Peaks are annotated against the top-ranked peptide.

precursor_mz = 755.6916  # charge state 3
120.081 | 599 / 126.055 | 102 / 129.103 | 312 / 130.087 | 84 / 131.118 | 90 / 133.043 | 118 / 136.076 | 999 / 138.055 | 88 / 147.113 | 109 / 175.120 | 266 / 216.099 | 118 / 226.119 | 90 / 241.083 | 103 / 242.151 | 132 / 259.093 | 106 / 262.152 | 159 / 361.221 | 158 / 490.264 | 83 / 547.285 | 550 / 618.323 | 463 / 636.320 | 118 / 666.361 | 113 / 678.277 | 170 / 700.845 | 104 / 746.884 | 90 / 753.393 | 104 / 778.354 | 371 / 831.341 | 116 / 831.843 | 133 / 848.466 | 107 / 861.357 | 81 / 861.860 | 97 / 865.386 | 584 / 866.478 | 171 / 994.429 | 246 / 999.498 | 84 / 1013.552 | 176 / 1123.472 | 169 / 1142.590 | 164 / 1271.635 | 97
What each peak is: 120.081 = imm. F, 133.043 = imm. C(cam), 175.120 = y1, 241.083 = internal EE-H2O, 242.151 = b2, 259.093 = internal EE, 262.152 = y2, 361.221 = y3, 490.264 = y4, 547.285 = y5, 618.323 = y6, 636.320 = b11 2+, 666.361 = b6, 700.845 = b12 2+, 753.393 = b7, 778.354 = y7, 848.466 = b8-H2O, 865.386 = y8, 866.478 = b8, 994.429 = y9, 1013.552 = b9, 1123.472 = y10, 1142.590 = b10, 1271.635 = b11
Hits:
1. LQTSHVSLFEEESC[+57.0215]AGEVSR (very high, 99%)
Formula: C94H149N27O36S
Mass error: +6.6 ppm
Cleavages seen: 15 of 19
Neutral mass: 2264.053 Da

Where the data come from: The sample is from Bombyx mori. Peptides were generated by digestion with trypsin. Fragmentation: HCD; instrument: Q Exactive HF.